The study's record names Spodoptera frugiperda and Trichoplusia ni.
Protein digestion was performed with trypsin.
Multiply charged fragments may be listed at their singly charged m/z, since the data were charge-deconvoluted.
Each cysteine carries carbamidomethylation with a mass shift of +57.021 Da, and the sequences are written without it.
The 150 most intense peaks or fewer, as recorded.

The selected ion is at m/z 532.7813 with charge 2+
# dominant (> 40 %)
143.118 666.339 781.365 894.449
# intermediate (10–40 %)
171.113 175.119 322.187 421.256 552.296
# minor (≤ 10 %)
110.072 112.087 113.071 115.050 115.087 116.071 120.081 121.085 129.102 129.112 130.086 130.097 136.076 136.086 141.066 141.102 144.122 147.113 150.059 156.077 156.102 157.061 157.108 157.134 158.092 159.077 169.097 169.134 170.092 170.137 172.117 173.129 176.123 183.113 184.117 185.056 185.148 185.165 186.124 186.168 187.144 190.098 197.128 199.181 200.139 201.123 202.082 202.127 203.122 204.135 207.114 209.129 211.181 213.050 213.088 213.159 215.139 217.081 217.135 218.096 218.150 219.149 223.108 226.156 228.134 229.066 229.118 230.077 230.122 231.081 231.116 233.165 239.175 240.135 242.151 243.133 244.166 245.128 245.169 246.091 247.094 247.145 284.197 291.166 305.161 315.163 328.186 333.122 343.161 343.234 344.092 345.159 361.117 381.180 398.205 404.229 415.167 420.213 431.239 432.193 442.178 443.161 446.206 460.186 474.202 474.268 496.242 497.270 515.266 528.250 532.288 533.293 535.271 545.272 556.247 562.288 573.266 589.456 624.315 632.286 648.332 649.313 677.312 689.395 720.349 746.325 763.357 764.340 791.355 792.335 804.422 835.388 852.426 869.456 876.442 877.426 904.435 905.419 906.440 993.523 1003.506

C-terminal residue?
Arginine, symbol R.

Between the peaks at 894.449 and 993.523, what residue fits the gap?
The spacing of 99.074 matches valine (V), whose residue mass is 99.068.

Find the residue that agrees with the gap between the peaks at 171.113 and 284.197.
The residue matching the gap of 113.084 is leucine or isoleucine (L/I), residue mass 113.084.

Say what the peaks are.
y(1) (175.119) | y(2) (322.187) | y(3) (421.256) | y(4) (552.296) | y(5) (666.339) | y(6) (781.365) | y(7) (894.449) | y(8) (993.523) | b(2) (171.113) | b(3) (284.197) | y(1)-H2O (157.108) | y(1)-NH3 (158.092) | y(2)-NH3 (305.161) | y(3)-NH3 (404.229) | y(4)-NH3 (535.271) | y(5)-NH3 (649.313) | y(6)-H2O (763.357) | y(6)-NH3 (764.340) | y(7)-H2O (876.442) | y(7)-NH3 (877.426) | b(5)-NH3 (496.242) | a(2) (143.118) | internal VI-CO (185.165) | internal ID-CO (201.123) | internal DN-CO (202.082) | internal MV-CO (203.122) | internal VI (213.159) | internal NM-CO (218.096) | internal VF-CO (219.149) | internal ID (229.118) | internal DN (230.077) | internal MV (231.116) | internal NM (246.091) | internal VF (247.145) | internal VID (328.186) | internal IDN (343.161) | internal NMV (345.159) | internal DNM (361.117) | internal DNMV (460.186) | internal IDNM (474.202) | R-NH3 immonium (112.087) | F immonium (120.081) | R immonium (129.112) | F immonium isotope (121.085) | a(2) isotope (144.122) | b(2) isotope (172.117) | y(1) isotope (176.123) | internal VI-CO isotope (186.168) | internal ID-CO isotope (202.127) | internal ID isotope (230.122) | internal DN isotope (231.081) | internal NM isotope (247.094)

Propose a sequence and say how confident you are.
AVIDNMVFR (99%)

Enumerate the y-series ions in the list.
y1, y2, y3, y4, y5, y6, y7 and y8.